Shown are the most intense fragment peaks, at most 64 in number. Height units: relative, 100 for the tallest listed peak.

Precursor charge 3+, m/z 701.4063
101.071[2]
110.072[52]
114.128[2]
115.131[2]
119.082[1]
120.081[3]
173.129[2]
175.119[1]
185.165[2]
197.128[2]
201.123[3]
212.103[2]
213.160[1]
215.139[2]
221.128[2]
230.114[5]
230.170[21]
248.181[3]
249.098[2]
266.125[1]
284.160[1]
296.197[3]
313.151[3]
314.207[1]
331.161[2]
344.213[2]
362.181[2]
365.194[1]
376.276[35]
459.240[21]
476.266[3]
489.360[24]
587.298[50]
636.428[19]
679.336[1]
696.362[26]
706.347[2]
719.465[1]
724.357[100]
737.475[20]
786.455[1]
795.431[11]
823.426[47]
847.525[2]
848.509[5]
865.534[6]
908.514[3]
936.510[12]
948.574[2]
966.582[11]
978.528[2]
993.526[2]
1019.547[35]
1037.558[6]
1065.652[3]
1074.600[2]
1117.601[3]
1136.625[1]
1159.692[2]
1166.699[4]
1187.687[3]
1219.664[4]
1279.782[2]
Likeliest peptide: (tmt)-NDQHVITVTQTFIK(tmt)
ID confidence: confident
Modifications: a TMT 6/10/11-plex tag on the N-terminus and a TMT 6/10/11-plex tag on K14 | Share of listed intensity explained: 94% | Bonds covered: 13 of 13 | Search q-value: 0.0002 | From protein: Protein VraC (vraC, Q7A2W8) | Location: 105-118 | Organism: Staphylococcus aureus
Peak identities: b4 (724.357) | H immonium (110.072) | b3 (587.298) | b5 (823.426) | b7-18 (1019.547) | y1 (376.276) | a4 (696.362) | y2 (489.360) | b2 (459.240) | intact tag (230.170) | y4 (737.475) | y3 (636.428) | b6 (936.510) | y6 (966.582) | a5 (795.431) | y5 (865.534) | b7 (1037.558) | internal TQ (230.114) | y5-17 (848.509) | y8 (1166.699) | b9-18 (1219.664) | y7 (1065.652) | a6 (908.514) | internal TV (201.123) | F immonium (120.081) | internal VIT-18 (296.197) | internal TQT-18 (313.151) | y5-18 (847.525) | internal IT (215.139) | internal TV-28 (173.129) | Q immonium (101.071) | b1 (344.213) | b4-18 (706.347) | internal TQ-18 (212.103) | y6-18 (948.574) | internal IT-18 (197.128) | internal TQT (331.161) | internal VI-28 (185.165) | y9 (1279.782) | internal QH (266.125) | y4-18 (719.465) | internal QHV (365.194) | b8 (1136.625) | internal VIT (314.207) | internal VI (213.160)

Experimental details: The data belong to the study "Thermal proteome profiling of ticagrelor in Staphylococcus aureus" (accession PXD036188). Organism: Staphylococcus aureus. The proteins were cleaved with trypsin. Mass spectrometer: Q Exactive.